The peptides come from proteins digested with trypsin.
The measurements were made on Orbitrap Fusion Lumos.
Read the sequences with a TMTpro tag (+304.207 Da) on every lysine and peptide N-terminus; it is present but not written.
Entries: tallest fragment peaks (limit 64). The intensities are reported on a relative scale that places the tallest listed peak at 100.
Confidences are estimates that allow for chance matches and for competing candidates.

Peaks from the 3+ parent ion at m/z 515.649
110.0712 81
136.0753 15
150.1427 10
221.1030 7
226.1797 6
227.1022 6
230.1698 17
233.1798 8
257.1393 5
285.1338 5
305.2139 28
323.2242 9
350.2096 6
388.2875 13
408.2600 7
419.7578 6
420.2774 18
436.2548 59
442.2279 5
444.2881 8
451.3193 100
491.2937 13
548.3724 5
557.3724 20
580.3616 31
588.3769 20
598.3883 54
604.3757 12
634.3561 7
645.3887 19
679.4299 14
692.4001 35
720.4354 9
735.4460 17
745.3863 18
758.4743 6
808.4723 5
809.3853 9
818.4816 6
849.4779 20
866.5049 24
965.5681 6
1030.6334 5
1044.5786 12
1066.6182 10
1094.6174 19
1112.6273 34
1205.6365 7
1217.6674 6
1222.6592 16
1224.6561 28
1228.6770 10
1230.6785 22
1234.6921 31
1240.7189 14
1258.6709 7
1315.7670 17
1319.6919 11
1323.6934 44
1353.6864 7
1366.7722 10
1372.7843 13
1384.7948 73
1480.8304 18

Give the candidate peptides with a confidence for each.
RIYEVEK, secure, 98%

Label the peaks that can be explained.
451.3193 is y1; 580.3616 is y2; 679.4299 is y3; 808.4723 is y4; 866.5049 is b4; 965.5681 is b5; 1094.6174 is b6; 1066.6182 is y6-H2O; 557.3724 is b2-NH3; 720.4354 is b3-NH3; 849.4779 is b4-NH3; 136.0753 is Imm-Y; 305.2139 is tag ion

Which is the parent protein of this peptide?
Large ribosomal subunit protein uL1m (Mrpl1, Q99N96), residues 100 to 106.

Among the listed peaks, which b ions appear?
b4, b5 and b6.

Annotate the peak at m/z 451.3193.
m/z 451.3193 = y1; the last residue (K), charge 1+.

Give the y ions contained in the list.
y1, y2, y3 and y4.